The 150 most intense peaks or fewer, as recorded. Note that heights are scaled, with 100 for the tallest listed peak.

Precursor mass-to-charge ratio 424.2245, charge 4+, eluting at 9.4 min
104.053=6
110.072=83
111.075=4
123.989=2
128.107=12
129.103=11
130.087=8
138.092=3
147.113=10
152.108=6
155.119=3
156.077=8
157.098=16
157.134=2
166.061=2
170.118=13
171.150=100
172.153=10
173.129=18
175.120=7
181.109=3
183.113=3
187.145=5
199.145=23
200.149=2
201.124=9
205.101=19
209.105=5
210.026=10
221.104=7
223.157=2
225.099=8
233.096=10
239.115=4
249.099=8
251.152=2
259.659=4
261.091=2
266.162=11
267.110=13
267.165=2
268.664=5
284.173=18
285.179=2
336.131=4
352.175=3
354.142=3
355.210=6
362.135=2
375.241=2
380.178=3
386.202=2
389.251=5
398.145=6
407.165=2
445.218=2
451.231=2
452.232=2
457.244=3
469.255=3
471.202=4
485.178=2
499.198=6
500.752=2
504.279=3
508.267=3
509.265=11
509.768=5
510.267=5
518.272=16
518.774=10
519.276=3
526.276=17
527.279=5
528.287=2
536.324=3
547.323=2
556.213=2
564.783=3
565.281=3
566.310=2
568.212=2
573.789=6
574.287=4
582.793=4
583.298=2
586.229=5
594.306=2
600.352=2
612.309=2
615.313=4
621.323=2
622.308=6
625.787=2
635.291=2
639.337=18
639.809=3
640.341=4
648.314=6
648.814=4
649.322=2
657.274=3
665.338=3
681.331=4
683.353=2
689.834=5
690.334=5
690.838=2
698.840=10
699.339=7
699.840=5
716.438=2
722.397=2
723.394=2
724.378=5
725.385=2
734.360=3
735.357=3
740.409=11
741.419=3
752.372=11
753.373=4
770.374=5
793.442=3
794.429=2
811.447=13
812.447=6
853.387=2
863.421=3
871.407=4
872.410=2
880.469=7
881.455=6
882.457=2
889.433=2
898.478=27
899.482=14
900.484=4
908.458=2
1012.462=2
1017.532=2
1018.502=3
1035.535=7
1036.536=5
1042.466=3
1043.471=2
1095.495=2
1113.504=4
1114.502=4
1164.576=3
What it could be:
1. VVVTMEHSAK[+86.0368]GNAHK, 90%
Mods: hydroxyisobutyrylation on K10
Calculated monoisotopic mass: 1692.8617 Da
Error: +4.2 ppm
Explained intensity: 68%
Cleavages seen: 13 of 14
Residues whose order the peaks leave open: none
Marked peaks: 104.05 -> imm. M, 110.07 -> imm. H, 111.08 -> imm. H isotope, 129.10 -> y1-H2O, 130.09 -> y1-NH3, 147.11 -> y1, 171.15 -> a2, 172.15 -> a2 isotope, 173.13 -> VT-CO internal, 181.11 -> AH-CO internal, 183.11 -> VT-H2O internal, 199.15 -> b2, 200.15 -> b2 isotope, 201.12 -> VT internal, 205.10 -> TM-CO internal, 209.11 -> AH internal, 225.10 -> HS internal, 233.10 -> TM internal, 239.12 -> EH-CO internal, 249.10 -> EH-H2O internal, 261.09 -> ME internal, 266.16 -> y2-H2O, 267.11 -> EH internal, 267.17 -> y2-H2O isotope, 284.17 -> y2, 285.18 -> y2 isotope, 336.13 -> EHS-H2O internal, 354.14 -> EHS internal, 355.21 -> y3, 386.20 -> K[+86.0368]GN internal, 452.23 -> y4-NH3, 457.24 -> AK[+86.0368]GN internal, 469.26 -> y4, 499.20 -> TMEH internal, 509.27 -> y9-H2O^2+, 509.77 -> y9-H2O^2+ isotope, 510.27 -> HSAK[+86.0368] internal, 518.27 -> y9^2+, 518.77 -> y9^2+ isotope, 519.28 -> y9^2+ 2nd isotope, 526.28 -> y5, 527.28 -> y5 isotope, 528.29 -> y5 2nd isotope, 573.79 -> y10-H2O^2+, 574.29 -> y10-H2O^2+ isotope, 582.79 -> y10^2+, 583.30 -> y10^2+ isotope, 648.31 -> y11^2+, 648.81 -> y11^2+ isotope, 689.83 -> y12-H2O^2+, 690.33 -> y12-H2O^2+ isotope, 690.84 -> y12-H2O^2+ 2nd isotope, 698.84 -> y12^2+, 699.34 -> y12^2+ isotope, 699.84 -> y12^2+ 2nd isotope, 740.41 -> y6, 811.45 -> y7, 812.45 -> y7 isotope, 880.47 -> y8-H2O, 881.46 -> y8-NH3, 882.46 -> y8-NH3 isotope, 898.48 -> y8, 899.48 -> y8 isotope, 900.48 -> y8 2nd isotope, 1017.53 -> y9-H2O, 1018.50 -> y9-NH3, 1035.54 -> y9, 1036.54 -> y9 isotope, 1164.58 -> y10

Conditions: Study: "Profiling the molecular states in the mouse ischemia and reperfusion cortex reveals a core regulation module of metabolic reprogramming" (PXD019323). Sample: Mus musculus. Proteins were digested with trypsin. The instrument in this experiment was Q Exactive Plus; ions were fragmented by HCD.